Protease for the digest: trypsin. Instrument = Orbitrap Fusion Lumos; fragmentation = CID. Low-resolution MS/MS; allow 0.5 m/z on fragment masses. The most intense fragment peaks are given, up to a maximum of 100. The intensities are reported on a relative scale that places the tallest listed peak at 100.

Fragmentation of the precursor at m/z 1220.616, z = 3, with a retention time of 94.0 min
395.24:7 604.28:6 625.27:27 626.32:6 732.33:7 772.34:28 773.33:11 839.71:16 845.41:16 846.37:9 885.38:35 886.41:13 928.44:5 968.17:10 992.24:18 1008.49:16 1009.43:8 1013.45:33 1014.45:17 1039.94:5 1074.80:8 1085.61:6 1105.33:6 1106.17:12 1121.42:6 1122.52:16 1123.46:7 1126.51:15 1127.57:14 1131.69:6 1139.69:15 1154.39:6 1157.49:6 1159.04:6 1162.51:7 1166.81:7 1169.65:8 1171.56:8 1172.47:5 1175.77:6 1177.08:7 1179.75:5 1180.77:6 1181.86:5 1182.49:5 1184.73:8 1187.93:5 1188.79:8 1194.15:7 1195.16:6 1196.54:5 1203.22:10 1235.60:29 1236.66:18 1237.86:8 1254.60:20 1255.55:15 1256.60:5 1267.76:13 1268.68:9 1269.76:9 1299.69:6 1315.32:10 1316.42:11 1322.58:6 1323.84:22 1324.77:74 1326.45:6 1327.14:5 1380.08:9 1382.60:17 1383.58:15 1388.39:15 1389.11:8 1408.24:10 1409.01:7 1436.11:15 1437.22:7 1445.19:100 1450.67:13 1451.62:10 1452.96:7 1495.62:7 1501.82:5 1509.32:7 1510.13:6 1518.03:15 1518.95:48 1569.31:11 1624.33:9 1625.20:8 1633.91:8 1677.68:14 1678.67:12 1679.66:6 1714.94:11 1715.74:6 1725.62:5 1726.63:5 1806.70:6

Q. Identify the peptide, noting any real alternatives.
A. [+229.1629]-TSSVQIYNLSQNIQEDDLQQLQLFTEYGR (prob. 0.99)

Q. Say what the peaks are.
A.
- 395.24: y3
- 604.28: b4
- 625.27: y5
- 626.32: y5 M+1
- 732.33: b5
- 772.34: y6
- 773.33: y6 M+1
- 845.41: b6
- 846.37: b6 M+1
- 885.38: y7
- 886.41: y7 M+1
- 968.17: b15^2+
- 992.24: y16^2+
- 1008.49: b7
- 1009.43: b7 M+1
- 1013.45: y8
- 1014.45: y8 M+1
- 1122.52: b8
- 1123.46: b8 M+1
- 1126.51: y9
- 1139.69: b18^2+
- 1169.65: y19^2+
- 1235.60: b9
- 1236.66: b9 M+1
- 1254.60: y10
- 1255.55: y10 M+1
- 1267.76: b20^2+
- 1315.32: b21-18^2+
- 1322.58: b10
- 1382.60: y11
- 1383.58: y11 M+1
- 1388.39: b22^2+
- 1408.24: y23^2+
- 1445.19: b23^2+
- 1450.67: b11
- 1451.62: b11 M+1
- 1495.62: y12
- 1509.32: b24-18^2+
- 1624.33: b26-18^2+
- 1714.94: b27^2+

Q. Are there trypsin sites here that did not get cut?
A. None present.